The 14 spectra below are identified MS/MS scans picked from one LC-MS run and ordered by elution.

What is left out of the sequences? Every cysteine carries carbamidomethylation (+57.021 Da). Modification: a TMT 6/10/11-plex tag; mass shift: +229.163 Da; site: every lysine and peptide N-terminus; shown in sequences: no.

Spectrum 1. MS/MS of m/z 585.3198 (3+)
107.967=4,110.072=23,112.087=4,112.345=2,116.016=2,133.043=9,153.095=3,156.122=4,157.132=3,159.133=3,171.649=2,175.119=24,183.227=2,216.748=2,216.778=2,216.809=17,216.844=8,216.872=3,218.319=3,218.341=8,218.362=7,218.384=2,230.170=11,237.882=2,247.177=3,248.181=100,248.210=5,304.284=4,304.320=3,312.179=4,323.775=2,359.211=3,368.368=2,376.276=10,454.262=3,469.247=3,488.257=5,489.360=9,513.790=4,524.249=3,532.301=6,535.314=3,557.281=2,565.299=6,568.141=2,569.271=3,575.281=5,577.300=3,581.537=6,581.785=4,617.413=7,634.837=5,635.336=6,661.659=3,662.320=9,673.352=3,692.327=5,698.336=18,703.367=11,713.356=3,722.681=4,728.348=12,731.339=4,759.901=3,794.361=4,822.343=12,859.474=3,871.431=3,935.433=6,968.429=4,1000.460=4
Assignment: SHMQGTEHQIK - 0.90
Precursor mass error: +1.6 ppm | Explained intensity: 16% | Bond coverage: 7 of 10 | Taxon: Rattus norvegicus | Order not fixed by the main ion series: S1-H2, M3-Q4, G5-T6
Peak annotations: 110.072 (immonium H), 230.170 (cleaved tag), 376.276 (y1), 454.262 (b2), 489.360 (y2), 569.271 (b8^2), 617.413 (y3), 713.356 (b4), 871.431 (b6), 1000.460 (b7)

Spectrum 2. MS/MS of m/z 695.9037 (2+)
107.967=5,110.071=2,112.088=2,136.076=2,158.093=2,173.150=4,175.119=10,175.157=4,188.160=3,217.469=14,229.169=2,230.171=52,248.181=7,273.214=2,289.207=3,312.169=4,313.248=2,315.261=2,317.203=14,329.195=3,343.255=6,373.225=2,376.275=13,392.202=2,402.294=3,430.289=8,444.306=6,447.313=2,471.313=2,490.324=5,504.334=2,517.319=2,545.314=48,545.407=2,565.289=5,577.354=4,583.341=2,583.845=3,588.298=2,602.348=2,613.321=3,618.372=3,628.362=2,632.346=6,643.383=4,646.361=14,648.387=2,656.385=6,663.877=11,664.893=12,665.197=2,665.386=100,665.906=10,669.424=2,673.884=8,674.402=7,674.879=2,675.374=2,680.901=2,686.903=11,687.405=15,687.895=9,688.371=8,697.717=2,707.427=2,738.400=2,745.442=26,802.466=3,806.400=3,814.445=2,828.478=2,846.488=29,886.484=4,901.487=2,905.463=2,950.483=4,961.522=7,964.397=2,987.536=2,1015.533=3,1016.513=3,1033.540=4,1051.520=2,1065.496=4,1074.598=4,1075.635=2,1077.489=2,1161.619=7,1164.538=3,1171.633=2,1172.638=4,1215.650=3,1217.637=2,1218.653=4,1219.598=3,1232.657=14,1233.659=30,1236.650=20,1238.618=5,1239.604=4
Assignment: SLDTPASNK - 0.99
Precursor mass error: +4.2 ppm | Explained intensity: 38% | Bond coverage: 8 of 8 | Taxon: Rattus norvegicus | Order not fixed by the main ion series: none
Peak annotations: 230.171 (cleaved tag), 289.207 (a1), 317.203 (b1), 373.225 (y5^2), 376.275 (y1), 402.294 (a2), 430.289 (b2), 490.324 (y2), 517.319 (a3), 545.314 (b3), 577.354 (y3), 628.362 (b4-H2O), 646.361 (b4), 648.387 (y4), 686.903 (p-H2O^2), 687.405 (p-H2O^2 M+1), 745.442 (y5), 814.445 (b6), 828.478 (y6-H2O), 846.488 (y6), 901.487 (b7), 961.522 (y7), 987.536 (a8), 1015.533 (b8), 1074.598 (y8)

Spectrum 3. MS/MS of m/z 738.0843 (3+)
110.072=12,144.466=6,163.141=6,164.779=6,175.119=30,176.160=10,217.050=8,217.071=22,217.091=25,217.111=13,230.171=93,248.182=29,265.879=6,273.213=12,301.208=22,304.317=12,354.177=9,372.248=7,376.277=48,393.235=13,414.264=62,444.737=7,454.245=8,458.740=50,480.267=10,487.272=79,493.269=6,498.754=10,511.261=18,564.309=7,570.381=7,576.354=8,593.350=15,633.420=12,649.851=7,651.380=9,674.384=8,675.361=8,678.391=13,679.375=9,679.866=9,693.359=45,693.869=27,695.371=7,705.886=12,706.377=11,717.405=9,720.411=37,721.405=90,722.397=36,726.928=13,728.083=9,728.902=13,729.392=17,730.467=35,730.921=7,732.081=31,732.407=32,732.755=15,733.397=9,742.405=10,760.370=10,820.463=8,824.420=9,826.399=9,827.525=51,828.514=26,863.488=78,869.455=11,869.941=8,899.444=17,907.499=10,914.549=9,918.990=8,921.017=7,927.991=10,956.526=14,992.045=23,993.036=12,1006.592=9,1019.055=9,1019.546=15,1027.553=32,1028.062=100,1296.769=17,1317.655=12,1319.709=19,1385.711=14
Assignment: AADSGERPLATSPPGTVK - 0.99
Precursor mass error: +2.1 ppm | Explained intensity: 44% | Bond coverage: 11 of 17 | Taxon: Rattus norvegicus | Order not fixed by the main ion series: S4-E6, P8-T11, G15-T16
Peak annotations: 230.171 (cleaved tag), 273.213 (a1), 301.208 (b1), 372.248 (b2), 376.277 (y1), 414.264 (y6^2), 458.740 (b7^2), 487.272 (b3), 498.754 (b8-NH3^2), 633.420 (y4), 649.851 (b11^2), 693.359 (b12^2), 730.467 (y5), 732.081 (p-H2O^3), 732.407 (p-NH3^3), 760.370 (b6), 827.525 (y6), 863.488 (y15^2), 869.455 (b16^2), 899.444 (b7-NH3), 914.549 (y7), 918.990 (b17^2), 921.017 (y16^2), 956.526 (y17^2), 1296.769 (y11), 1385.711 (b12)

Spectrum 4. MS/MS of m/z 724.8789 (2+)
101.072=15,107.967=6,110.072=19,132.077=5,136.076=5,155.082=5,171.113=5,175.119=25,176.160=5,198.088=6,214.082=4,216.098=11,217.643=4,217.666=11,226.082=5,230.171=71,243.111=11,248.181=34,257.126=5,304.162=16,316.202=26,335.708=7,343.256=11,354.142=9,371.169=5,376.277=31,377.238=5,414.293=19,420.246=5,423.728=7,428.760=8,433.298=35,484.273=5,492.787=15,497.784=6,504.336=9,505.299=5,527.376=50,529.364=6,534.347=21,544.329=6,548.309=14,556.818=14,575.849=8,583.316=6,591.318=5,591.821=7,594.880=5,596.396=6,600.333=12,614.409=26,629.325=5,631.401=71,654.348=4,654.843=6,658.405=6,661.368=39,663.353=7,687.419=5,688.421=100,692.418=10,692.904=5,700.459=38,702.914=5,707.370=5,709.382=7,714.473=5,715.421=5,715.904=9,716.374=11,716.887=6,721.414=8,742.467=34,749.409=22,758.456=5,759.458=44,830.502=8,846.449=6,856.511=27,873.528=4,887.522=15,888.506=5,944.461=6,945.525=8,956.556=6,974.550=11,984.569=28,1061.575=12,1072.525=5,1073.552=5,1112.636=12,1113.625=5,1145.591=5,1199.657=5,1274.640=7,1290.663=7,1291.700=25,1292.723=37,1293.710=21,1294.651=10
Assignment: FQGFHVAEER - 0.90
Precursor mass error: +1.5 ppm | Explained intensity: 16% | Bond coverage: 7 of 9 | Order not fixed by the main ion series: G3-F4, A7-E8
Peak annotations: 101.072 (immonium Q), 110.072 (immonium H), 175.119 (y1), 230.171 (cleaved tag), 304.162 (y2), 377.238 (b1), 423.728 (b5^2), 505.299 (b2), 709.382 (b4), 716.374 (p-NH3^2), 846.449 (b5), 944.461 (y8), 945.525 (b6), 1072.525 (y9), 1145.591 (b8), 1274.640 (b9)

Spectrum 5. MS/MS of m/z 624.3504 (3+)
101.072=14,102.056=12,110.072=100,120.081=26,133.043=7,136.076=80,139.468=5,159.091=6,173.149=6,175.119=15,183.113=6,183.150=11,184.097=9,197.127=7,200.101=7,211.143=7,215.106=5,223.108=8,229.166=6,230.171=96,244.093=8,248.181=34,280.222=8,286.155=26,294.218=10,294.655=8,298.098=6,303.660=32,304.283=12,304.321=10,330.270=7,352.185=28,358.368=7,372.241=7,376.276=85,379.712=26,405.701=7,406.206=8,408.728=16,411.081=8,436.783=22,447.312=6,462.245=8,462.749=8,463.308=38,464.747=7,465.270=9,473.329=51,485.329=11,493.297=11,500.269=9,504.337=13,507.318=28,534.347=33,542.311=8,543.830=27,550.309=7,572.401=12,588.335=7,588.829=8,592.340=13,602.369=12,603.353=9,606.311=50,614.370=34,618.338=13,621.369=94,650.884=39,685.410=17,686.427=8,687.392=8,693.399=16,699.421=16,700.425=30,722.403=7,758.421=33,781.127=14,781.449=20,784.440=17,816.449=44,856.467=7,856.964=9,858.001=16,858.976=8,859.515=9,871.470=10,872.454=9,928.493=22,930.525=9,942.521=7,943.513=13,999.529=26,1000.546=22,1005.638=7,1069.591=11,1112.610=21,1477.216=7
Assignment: M[Oxidation]TQPLIASYSASK - 0.99
Precursor mass error: +1.0 ppm | Explained intensity: 28% | Bond coverage: 8 of 12 | Order not fixed by the main ion series: M1-T2, P4-L5, I6-A7, Y9-S10
Peak annotations: 101.072 (immonium Q), 136.076 (immonium Y), 230.171 (cleaved tag), 376.276 (y1), 462.749 (y7-H2O^2), 463.308 (y2), 465.270 (y11^3), 534.347 (y3), 542.311 (b3-CH4SO), 606.311 (b3), 784.440 (y5), 816.449 (b5), 871.470 (y6), 1069.591 (b8-H2O)

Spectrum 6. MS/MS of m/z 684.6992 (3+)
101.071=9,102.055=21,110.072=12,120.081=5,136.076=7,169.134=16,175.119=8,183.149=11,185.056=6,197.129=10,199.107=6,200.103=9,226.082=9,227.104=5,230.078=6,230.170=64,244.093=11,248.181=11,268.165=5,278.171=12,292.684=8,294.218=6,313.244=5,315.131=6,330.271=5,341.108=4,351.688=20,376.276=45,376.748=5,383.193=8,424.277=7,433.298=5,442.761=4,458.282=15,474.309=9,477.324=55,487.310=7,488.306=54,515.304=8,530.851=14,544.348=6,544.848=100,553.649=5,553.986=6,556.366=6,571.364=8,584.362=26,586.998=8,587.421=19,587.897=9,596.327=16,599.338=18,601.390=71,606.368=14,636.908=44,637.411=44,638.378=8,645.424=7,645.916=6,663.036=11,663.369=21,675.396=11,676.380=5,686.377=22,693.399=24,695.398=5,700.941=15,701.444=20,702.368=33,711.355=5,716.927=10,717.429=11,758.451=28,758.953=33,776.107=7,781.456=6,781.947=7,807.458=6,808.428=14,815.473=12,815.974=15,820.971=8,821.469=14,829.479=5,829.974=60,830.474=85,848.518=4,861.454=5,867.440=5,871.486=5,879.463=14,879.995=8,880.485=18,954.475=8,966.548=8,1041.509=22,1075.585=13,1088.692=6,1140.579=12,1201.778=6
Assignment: DIPM[Oxidation]PLVSSGVDHGNLR - 0.90
Precursor mass error: +4.1 ppm | Explained intensity: 14% | Bond coverage: 9 of 16 | Order not fixed by the main ion series: D1-I2, P3-M4, P5-L6, G10-V11, H13-L16
Peak annotations: 110.072 (immonium H), 175.119 (y1), 230.170 (cleaved tag), 458.282 (b2), 596.327 (y5), 663.369 (p-CH4SO^3), 702.368 (b4), 711.355 (y6), 867.440 (y8), 954.475 (y9), 1041.509 (y10), 1140.579 (y11)
Further peaks fit a co-eluting peptide: KPYQLIAQDNEPEKPVADSETK, 5+, precursor 684.19. Ions: 376.276 (y1), 477.324 (y2), 606.368 (y3), 693.399 (y4), 808.428 (y5), 879.463 (y6), 1075.585 (y8), 1088.692 (b5), 1201.778 (b6)

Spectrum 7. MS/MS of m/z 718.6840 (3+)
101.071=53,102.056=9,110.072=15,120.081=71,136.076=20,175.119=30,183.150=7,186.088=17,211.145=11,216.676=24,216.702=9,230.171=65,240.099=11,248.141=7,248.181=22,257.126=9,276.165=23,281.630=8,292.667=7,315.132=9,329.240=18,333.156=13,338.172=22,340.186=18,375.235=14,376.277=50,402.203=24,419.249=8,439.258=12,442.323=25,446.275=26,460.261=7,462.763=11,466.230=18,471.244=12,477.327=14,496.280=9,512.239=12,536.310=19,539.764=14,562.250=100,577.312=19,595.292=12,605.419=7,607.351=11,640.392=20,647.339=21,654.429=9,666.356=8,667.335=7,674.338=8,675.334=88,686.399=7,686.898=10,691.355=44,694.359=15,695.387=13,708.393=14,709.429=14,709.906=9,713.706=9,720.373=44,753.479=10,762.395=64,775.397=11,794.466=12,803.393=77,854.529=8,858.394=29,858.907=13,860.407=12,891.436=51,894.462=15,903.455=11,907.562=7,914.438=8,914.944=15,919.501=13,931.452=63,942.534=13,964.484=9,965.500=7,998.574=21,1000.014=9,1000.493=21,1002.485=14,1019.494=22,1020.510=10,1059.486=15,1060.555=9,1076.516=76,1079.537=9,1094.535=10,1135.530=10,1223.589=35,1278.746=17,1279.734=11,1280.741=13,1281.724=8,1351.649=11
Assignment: GDCLQQFGQEANMAVTR - 0.99
Precursor mass error: +4.9 ppm | Explained intensity: 52% | Bond coverage: 14 of 16 | Taxon: Rattus norvegicus | Order not fixed by the main ion series: G1-C3
Peak annotations: 101.071 (immonium Q), 102.056 (immonium E), 120.081 (immonium F), 175.119 (y1), 186.088 (internal-GQ), 230.171 (cleaved tag), 257.126 (internal-QQ), 276.165 (y2), 315.132 (internal-GQE), 333.156 (internal-QFG), 375.235 (y3), 446.275 (y4), 562.250 (b3), 577.312 (y5), 647.339 (a4), 675.334 (b4), 691.355 (y6), 762.395 (y7), 775.397 (a5), 803.393 (b5), 891.436 (y8), 903.455 (a6), 931.452 (b6), 1019.494 (y9), 1059.486 (y10-NH3), 1076.516 (y10), 1223.589 (y11), 1351.649 (y12)

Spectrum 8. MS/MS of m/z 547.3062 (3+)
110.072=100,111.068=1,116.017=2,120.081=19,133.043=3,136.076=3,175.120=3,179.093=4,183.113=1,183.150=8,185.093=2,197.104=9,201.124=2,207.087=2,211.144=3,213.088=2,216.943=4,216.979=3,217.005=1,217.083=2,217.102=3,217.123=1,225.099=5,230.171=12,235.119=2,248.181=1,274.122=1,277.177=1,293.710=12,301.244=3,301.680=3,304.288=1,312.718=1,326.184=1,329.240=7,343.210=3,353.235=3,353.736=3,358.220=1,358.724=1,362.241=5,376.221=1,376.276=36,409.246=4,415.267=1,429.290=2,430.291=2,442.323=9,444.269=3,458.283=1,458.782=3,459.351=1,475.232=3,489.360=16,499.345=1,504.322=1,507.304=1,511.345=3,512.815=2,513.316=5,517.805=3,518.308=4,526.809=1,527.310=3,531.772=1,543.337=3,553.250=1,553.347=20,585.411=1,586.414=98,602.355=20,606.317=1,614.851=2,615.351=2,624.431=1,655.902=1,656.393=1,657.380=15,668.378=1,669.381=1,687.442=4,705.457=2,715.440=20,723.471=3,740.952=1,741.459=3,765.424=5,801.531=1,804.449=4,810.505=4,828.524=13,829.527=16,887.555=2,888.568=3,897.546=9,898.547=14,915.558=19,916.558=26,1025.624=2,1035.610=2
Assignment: DVVNFAPDPLPAR - 0.85; another sequence or form - 0.15
Precursor mass error: +2.1 ppm | Explained intensity: 13% | Bond coverage: 9 of 12 | Taxon: Rattus norvegicus | Order not fixed by the main ion series: D1-V2, P9-L10, P11-A12
Peak annotations: 120.081 (immonium F), 175.120 (y1), 230.171 (cleaved tag), 277.177 (y5^2), 326.184 (y3-NH3), 343.210 (y3), 444.269 (b2), 543.337 (b3), 553.347 (y5), 657.380 (b4), 668.378 (y6), 765.424 (y7), 804.449 (b5)
Further peaks fit a co-eluting peptide: VICILSHPIK, 3+, precursor 546.68. Ions: 376.276 (y1), 442.323 (b2), 489.360 (y2), 586.414 (y3), 602.355 (b3), 715.440 (b4), 723.471 (y4), 810.505 (y5), 828.524 (b5), 915.558 (b6)

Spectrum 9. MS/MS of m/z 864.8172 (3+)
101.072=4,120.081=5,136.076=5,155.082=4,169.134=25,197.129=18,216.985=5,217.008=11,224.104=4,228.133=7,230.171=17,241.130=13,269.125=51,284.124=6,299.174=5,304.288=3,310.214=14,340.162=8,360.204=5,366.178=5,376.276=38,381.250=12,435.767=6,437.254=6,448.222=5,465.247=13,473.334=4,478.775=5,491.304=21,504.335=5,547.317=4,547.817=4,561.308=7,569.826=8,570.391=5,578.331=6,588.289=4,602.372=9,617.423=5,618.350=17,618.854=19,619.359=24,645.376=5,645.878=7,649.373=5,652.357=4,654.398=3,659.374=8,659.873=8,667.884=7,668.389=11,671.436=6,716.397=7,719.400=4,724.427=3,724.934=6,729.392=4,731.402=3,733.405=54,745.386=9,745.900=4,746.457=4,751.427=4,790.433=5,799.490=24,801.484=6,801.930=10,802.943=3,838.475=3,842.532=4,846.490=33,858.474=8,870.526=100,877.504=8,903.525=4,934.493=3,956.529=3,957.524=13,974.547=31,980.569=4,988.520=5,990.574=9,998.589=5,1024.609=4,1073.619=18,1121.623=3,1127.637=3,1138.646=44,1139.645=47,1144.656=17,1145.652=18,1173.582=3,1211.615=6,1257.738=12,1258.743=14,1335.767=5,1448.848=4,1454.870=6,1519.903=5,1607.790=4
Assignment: ENDKQETWLLMELQK - 0.90
Precursor mass error: +2.3 ppm | Explained intensity: 15% | Bond coverage: 10 of 14 | Taxon: Rattus norvegicus | Order not fixed by the main ion series: E1-D3, K4-Q5, E6-T7
Peak annotations: 101.072 (immonium Q), 230.171 (cleaved tag), 376.276 (y1), 504.335 (y2), 588.289 (b3), 617.423 (y3), 645.376 (y8^2), 645.878 (y8^2 M+1), 652.357 (b7^2), 745.386 (b8^2), 746.457 (y4), 751.427 (y10-H2O^2), 801.930 (b9^2), 858.474 (b10^2), 877.504 (y5), 988.520 (b12^2), 990.574 (y6), 1073.619 (b5)
Further peaks fit a co-eluting peptide: LGGLTQAPGNPVLAVQINQDK, 3+, precursor 864.51. Ions: 491.304 (y2), 619.359 (y3), 733.405 (y4), 799.490 (b6), 846.490 (y5), 870.526 (b7), 974.547 (y6), 1138.646 (b10), 1144.656 (y8), 1257.738 (y9)

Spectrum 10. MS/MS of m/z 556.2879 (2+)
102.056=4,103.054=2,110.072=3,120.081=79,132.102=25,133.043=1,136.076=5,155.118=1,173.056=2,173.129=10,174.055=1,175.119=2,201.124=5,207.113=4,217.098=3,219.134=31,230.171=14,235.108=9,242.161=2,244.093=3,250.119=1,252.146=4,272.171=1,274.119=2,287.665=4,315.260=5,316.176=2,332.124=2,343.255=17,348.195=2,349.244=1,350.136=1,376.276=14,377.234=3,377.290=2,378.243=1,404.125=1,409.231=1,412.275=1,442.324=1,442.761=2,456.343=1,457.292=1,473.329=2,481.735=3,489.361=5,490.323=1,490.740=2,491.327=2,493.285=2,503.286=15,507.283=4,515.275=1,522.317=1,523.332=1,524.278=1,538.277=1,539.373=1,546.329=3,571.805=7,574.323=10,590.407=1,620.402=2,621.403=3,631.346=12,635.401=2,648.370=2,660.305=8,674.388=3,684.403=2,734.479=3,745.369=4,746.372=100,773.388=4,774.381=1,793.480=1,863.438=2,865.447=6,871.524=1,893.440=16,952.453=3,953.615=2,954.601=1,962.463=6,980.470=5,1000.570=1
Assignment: ICAGDFSL - 0.99
Precursor mass error: +2.7 ppm | Explained intensity: 70% | Bond coverage: 7 of 7 | Taxon: Rattus norvegicus | Order not fixed by the main ion series: none
Peak annotations: 120.081 (immonium F), 132.102 (y1), 133.043 (immonium C(cam)), 173.056 (internal-GD), 201.124 (y2-H2O), 207.113 (internal-FS-CO), 217.098 (internal-FS-H2O), 219.134 (y2), 230.171 (cleaved tag), 235.108 (internal-FS), 244.093 (internal-AGD), 315.260 (a1), 332.124 (internal-DFS-H2O), 343.255 (b1), 348.195 (y3-H2O), 350.136 (internal-DFS), 404.125 (internal-CAGD), 503.286 (b2), 546.329 (a3), 574.323 (b3), 631.346 (b4), 746.372 (b5), 865.447 (a6), 893.440 (b6), 962.463 (b7-H2O), 980.470 (b7)

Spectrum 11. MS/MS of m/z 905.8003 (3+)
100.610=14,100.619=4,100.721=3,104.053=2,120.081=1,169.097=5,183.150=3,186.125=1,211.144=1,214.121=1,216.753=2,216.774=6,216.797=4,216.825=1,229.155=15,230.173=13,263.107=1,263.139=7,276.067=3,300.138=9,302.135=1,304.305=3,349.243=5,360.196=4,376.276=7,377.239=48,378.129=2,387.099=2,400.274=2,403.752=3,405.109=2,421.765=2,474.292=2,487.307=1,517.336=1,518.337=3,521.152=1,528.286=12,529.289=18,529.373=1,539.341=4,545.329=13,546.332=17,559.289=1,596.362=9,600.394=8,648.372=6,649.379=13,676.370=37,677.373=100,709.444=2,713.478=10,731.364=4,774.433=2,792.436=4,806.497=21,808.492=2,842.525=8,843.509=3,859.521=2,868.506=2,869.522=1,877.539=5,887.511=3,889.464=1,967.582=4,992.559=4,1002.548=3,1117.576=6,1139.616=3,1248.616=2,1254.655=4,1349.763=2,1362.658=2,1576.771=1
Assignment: AVSIIECDMNVDFDAPLGYK - 0.99
Precursor mass error: +3.3 ppm | Explained intensity: 41% | Bond coverage: 18 of 19 | Taxon: Rattus norvegicus | Order not fixed by the main ion series: A1-V2
Peak annotations: 104.053 (immonium M), 120.081 (immonium F), 376.276 (y1), 378.129 (internal-DFD), 387.099 (internal-ECD-H2O), 400.274 (b2), 403.752 (y5^2), 405.109 (internal-ECD), 487.307 (b3), 521.152 (internal-CDMN), 539.341 (y2), 596.362 (y3), 600.394 (b4), 677.373 (y10^2), 709.444 (y4), 713.478 (b5), 806.497 (y5), 842.525 (b6), 877.539 (y6), 992.559 (y7), 1002.548 (b7), 1117.576 (b8), 1139.616 (y8), 1248.616 (b9), 1254.655 (y9), 1362.658 (b10), 1576.771 (b12)

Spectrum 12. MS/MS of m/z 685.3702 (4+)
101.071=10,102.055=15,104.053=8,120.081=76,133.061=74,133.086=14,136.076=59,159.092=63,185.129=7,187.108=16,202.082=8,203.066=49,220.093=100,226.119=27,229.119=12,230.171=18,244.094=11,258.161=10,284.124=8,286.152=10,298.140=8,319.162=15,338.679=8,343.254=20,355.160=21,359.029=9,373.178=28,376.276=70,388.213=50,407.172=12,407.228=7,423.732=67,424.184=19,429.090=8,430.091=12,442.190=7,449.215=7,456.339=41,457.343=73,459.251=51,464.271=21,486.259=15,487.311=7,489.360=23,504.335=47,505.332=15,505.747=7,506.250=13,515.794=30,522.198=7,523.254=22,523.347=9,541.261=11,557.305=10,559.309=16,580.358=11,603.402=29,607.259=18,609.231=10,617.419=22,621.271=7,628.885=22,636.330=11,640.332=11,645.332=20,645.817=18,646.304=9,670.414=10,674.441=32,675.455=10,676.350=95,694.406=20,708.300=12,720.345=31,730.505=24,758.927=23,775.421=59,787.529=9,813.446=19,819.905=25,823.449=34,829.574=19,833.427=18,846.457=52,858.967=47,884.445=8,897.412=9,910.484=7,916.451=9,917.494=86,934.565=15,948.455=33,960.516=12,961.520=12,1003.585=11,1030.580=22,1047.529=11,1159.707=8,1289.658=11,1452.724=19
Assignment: DM[Oxidation]DLIDVNEAFAPQFLAVQK - 0.99
Precursor mass error: +4.2 ppm | Explained intensity: 19% | Bond coverage: 11 of 19 | Taxon: Rattus norvegicus | Order not fixed by the main ion series: D1-D3, N8-A12, P13-F15
Peak annotations: 101.071 (immonium Q), 102.055 (immonium E), 104.053 (immonium M), 120.081 (immonium F), 230.171 (cleaved tag), 376.276 (y1), 487.311 (y2-NH3), 504.335 (y2), 580.358 (y8^2), 603.402 (y3), 607.259 (b3), 674.441 (y4), 720.345 (b4), 787.529 (y5), 833.427 (b5), 948.455 (b6), 1047.529 (b7), 1159.707 (y8)

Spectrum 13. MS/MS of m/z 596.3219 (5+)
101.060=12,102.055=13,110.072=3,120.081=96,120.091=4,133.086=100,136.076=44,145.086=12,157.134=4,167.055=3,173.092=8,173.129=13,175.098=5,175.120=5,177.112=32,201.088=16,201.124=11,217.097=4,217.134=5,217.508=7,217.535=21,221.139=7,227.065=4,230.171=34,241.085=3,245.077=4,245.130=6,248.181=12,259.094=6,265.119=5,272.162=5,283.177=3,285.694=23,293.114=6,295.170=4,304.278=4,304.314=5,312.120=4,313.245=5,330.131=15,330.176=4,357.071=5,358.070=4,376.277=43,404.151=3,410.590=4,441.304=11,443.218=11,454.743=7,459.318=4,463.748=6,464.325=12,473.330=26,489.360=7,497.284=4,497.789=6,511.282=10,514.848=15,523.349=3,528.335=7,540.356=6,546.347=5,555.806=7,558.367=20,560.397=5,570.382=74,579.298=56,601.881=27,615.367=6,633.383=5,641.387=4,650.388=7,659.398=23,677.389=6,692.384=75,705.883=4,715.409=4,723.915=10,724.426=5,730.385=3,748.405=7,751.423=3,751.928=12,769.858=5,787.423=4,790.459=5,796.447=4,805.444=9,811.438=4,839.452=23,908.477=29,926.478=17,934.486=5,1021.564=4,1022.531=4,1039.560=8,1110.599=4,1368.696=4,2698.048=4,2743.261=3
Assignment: FSDLFSLAEEYEDSSTKPPK - 0.99
Precursor mass error: +5.2 ppm | Explained intensity: 65% | Bond coverage: 16 of 19 | Order not fixed by the main ion series: F1-D3
Peak annotations: 102.055 (immonium E), 120.081 (immonium F), 136.076 (immonium Y), 173.092 (internal-AE-CO), 173.129 (internal-SL-CO), 201.088 (internal-AE), 201.124 (internal-SL), 227.065 (internal-ED-H2O), 230.171 (cleaved tag), 245.077 (internal-ED), 259.094 (internal-EE), 265.119 (internal-EY-CO), 272.162 (internal-SLA), 285.694 (y3^2), 293.114 (internal-EY), 312.120 (internal-AEE-H2O), 330.131 (internal-AEE), 376.277 (y1), 443.218 (internal-LAEE), 464.325 (y4^2), 473.330 (y2), 514.848 (y5^2), 528.335 (internal-STK-H2O), 546.347 (internal-STK), 558.367 (y6^2), 570.382 (y3), 579.298 (b3), 601.881 (y7^2), 650.388 (y8-H2O^2), 659.398 (y8^2), 692.384 (b4), 715.409 (y9-NH3^2), 723.915 (y9^2), 796.447 (y10-H2O^2), 805.444 (y10^2), 839.452 (b5), 908.477 (b6-H2O), 926.478 (b6), 934.486 (y12^2), 1021.564 (b7-H2O), 1039.560 (b7), 1110.599 (b8), 1368.696 (b10)

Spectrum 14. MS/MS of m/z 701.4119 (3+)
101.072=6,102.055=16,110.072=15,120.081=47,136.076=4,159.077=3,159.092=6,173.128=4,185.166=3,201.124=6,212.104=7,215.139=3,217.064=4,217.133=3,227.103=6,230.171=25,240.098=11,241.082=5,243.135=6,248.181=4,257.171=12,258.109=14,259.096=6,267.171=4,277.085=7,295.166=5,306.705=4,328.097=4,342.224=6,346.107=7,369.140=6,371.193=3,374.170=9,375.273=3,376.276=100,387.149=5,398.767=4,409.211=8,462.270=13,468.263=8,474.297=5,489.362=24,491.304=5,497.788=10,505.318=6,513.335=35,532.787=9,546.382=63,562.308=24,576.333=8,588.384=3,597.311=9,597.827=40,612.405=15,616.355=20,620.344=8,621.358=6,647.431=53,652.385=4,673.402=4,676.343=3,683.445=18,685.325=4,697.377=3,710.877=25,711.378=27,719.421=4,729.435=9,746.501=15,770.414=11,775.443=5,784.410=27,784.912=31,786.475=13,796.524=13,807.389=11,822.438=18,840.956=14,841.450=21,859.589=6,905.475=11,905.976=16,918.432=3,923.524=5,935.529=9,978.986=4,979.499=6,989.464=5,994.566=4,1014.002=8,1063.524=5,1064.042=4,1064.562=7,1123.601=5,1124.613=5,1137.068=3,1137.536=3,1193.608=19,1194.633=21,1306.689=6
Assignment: MLFSNIEEILAVHK - 0.99
Precursor mass error: +6.1 ppm | Explained intensity: 32% | Bond coverage: 11 of 13 | Taxon: Rattus norvegicus | Order not fixed by the main ion series: M1-L2, S4-N5
Peak annotations: 102.055 (immonium E), 110.072 (immonium H), 120.081 (immonium F), 230.171 (cleaved tag), 257.171 (y2^2), 306.705 (y3^2), 342.224 (y4^2), 376.276 (y1), 398.767 (y5^2), 474.297 (b2), 513.335 (y2), 612.405 (y3), 621.358 (b3), 683.445 (y4), 796.524 (y5), 822.438 (b5), 935.529 (b6), 1064.562 (b7), 1193.608 (b8), 1306.689 (b9)
Further peaks fit a co-eluting peptide: QFAPIHAEAPEFIEM[Oxidation]SVEQEILVTGIK, 5+, precursor 700.98. Ions: 489.362 (y2), 546.382 (y3), 576.333 (b3), 647.431 (y4), 746.501 (y5), 786.475 (b5), 994.566 (b7)

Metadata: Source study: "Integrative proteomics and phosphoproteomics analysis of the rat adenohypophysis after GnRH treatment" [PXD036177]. Origin (species): Rattus norvegicus. Sample conditions: material: adenohypophysis; multiplexed conditions: negative control and GnRH (gonadorelin) treated. Digestion was done with trypsin. Fragmentation: HCD; instrument: Q Exactive HF.